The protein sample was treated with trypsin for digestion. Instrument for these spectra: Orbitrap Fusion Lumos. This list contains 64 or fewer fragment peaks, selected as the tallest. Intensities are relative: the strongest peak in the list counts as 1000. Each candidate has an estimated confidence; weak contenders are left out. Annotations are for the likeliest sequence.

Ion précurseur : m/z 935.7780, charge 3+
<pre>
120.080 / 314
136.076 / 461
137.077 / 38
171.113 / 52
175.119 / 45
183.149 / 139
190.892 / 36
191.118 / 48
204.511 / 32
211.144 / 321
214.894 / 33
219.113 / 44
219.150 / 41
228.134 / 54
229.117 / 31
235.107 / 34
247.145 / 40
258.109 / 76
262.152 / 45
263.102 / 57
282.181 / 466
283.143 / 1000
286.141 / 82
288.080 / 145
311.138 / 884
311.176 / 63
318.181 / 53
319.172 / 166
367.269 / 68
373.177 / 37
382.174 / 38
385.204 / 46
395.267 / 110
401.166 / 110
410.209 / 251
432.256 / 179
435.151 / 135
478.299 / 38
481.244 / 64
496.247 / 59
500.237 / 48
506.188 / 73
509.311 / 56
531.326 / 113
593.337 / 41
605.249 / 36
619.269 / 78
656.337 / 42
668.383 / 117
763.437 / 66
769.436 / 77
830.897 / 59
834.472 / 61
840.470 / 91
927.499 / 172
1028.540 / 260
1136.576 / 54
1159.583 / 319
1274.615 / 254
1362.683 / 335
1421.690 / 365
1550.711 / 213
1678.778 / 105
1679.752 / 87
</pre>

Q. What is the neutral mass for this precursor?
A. Multiplying (m/z − 1.00728) by 3 gives a neutral mass of 2804.312 Da.

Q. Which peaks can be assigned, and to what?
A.
120.080  immonium F
136.076  immonium Y
137.077  immonium Y M+1
171.113  internal VA
175.119  y1
191.118  internal AF-CO
219.113  internal AF
219.150  internal FV-CO
228.134  internal VQ
229.117  internal DL
235.107  internal FD-CO
247.145  internal FV
258.109  internal QE
262.152  y2
263.102  internal FD
283.143  a2
286.141  internal GDL
288.080  internal DGD
311.138  b2
318.181  internal FVA
319.172  y3
401.166  internal DGDL
410.209  b3
432.256  y4
435.151  internal FDGD
481.244  b4
531.326  y5
668.383  y6
769.436  y7
830.897  y15-H2O(2+)
840.470  y8
927.499  y9
1028.540  y10
1159.583  y11
1274.615  y12
1421.690  y13
1550.711  y14
1678.778  y15

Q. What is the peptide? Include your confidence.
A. YFVAFDGDLVQEFDMTSATHVLGSR
Confidence: 99%